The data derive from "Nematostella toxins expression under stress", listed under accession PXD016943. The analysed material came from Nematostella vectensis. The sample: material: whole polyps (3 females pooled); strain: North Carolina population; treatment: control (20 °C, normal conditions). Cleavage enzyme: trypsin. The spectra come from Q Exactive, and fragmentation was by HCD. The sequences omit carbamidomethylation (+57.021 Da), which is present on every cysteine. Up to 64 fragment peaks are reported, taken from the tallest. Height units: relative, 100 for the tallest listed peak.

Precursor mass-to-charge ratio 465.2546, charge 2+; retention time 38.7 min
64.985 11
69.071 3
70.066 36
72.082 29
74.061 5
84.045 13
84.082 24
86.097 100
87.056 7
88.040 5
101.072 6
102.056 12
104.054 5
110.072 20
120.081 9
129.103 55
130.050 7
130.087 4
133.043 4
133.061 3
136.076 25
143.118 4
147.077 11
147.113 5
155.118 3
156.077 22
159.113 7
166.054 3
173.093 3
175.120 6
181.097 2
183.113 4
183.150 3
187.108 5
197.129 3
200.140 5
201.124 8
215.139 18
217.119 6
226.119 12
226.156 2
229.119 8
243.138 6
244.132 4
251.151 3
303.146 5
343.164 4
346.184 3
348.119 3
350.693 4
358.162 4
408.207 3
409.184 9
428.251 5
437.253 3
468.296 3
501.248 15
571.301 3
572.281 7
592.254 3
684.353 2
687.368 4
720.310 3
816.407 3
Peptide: unknown